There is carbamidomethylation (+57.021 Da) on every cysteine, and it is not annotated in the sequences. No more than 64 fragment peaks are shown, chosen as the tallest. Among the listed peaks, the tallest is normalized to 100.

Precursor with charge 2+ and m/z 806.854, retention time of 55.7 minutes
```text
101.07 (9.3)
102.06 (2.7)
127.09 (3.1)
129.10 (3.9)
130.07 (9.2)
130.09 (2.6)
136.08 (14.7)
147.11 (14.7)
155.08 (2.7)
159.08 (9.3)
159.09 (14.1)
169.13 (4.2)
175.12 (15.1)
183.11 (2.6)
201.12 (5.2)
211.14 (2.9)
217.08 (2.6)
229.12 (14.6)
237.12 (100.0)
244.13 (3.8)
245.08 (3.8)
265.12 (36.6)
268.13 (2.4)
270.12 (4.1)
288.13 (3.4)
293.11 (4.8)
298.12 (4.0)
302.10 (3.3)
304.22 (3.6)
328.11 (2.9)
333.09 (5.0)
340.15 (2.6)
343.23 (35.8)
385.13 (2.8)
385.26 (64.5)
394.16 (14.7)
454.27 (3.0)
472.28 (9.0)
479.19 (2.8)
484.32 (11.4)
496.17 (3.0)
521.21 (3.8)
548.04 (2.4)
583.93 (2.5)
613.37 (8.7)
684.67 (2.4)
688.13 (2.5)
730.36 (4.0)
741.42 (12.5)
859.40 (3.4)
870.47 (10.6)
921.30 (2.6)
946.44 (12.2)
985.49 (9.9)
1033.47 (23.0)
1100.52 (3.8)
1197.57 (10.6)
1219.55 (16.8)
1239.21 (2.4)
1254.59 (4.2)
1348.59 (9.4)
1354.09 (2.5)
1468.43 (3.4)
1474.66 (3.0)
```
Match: TYEWSSEEEEPVK (very strong)
Modified residues: none | Calculated mass: 1611.6940 Da | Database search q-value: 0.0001
Assignments:
102.06: immonium E
129.10: y1-H2O
130.09: y1-NH3
136.08: immonium Y
147.11: y1
159.09: immonium W
217.08: int. SE
237.12: a2
265.12: b2
293.11: int. YE
343.23: y3
394.16: b3
454.27: y4-H2O
472.28: y4
479.19: int. YEW
730.36: y6
859.40: y7
946.44: y8
1033.47: y9
1219.55: y10
1348.59: y11

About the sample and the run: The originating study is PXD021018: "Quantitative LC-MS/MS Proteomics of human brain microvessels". Taxonomy: Homo sapiens. Conditions of this sample: material: brain microvessels; extract: tryptic peptides (FASP). Proteolysis was carried out with trypsin. Which instrument and fragmentation? Q Exactive HF and HCD.